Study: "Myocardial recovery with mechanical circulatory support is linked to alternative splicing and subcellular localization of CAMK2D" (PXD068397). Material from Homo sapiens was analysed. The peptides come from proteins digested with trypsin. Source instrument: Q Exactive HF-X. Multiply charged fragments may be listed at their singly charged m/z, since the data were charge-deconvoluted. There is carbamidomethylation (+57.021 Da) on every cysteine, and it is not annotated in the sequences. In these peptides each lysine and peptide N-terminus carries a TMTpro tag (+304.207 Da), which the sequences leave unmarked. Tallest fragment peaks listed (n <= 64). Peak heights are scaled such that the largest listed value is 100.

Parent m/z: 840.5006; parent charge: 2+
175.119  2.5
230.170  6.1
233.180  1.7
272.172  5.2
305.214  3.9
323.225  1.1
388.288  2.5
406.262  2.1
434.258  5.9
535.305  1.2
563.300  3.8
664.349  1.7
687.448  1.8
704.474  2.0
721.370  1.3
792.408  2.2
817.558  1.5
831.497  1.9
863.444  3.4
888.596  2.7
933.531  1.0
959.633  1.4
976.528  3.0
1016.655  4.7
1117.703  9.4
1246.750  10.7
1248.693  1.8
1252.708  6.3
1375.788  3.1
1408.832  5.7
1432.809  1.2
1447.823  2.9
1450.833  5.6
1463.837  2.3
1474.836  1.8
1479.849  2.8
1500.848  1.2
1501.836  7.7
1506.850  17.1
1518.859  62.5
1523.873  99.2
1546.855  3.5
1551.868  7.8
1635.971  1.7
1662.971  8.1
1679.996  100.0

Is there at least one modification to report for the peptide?
No, there is none to report.

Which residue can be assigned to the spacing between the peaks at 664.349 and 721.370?
The difference is 57.021, which corresponds to glycine (G), residue mass 57.021.

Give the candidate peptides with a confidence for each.
EETGAALKPR
Probability correct: 99%
Alternatives: none

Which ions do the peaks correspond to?
- y1, 175.119
- y2, 272.172
- cleaved tag, 305.214
- a1, 406.262
- b1, 434.258
- a2, 535.305
- b2, 563.300
- b3, 664.349
- y3-NH3, 687.448
- y3, 704.474
- b4, 721.370
- b5, 792.408
- y4, 817.558
- parent-H2O 2+, 831.497
- b6, 863.444
- y5, 888.596
- y6, 959.633
- b7, 976.528
- y7, 1016.655
- y8, 1117.703
- y9, 1246.750
- b8, 1408.832
- parent, 1679.996

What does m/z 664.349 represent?
m/z 664.349 is labelled b3, which refers to the first 3 residues (EET), charge 1+.

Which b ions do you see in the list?
b1, b2, b3, b4, b5, b6, b7 and b8.

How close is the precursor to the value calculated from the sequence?
The calculated m/z equals 840.5004; accordingly, the error equals +0.2 ppm.

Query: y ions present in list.
y1, y2, y3, y4, y5, y6, y7, y8 and y9.